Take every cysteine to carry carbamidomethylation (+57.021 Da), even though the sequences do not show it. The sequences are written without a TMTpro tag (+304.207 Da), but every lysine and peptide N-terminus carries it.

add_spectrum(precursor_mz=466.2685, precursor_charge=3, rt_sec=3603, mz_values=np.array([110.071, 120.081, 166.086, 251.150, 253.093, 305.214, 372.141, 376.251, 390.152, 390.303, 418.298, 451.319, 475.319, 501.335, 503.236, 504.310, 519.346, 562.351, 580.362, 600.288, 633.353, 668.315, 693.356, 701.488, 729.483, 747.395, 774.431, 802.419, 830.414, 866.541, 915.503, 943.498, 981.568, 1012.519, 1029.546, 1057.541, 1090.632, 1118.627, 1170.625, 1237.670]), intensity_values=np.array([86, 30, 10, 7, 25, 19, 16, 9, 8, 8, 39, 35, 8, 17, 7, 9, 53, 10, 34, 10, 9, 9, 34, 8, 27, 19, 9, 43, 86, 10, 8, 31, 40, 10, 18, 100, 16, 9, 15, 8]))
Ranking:
#1 LTPIHDHIF [99%]
PTMs: only the fixed ones; Precursor mass error: +0.1 ppm; Bond coverage: 7 of 8; Measured neutral mass: 1395.784 Da; Specificity: one end was not made by the enzyme
Peak identities: immonium H 110.071, immonium F 120.081, y1 166.086, whole tag 305.214, internal HDH 390.152, a1 390.303, b1 418.298, b2-H2O 501.335, internal IHDH 503.236, b2 519.346, internal PIHDH 600.288, y5 668.315, a4 701.488, b4 729.483, b5 866.541, b6 981.568, a7 1090.632, b7 1118.627

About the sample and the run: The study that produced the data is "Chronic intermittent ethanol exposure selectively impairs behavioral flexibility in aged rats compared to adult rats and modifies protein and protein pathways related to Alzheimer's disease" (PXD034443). The sample was sourced from Rattus norvegicus. Sample conditions: material: hippocampus; time: aged (70 weeks old at start); tmt mix: ethanol gavage and water gavage rats; fraction: 17. Proteolysis: trypsin. Measured on Q Exactive HF.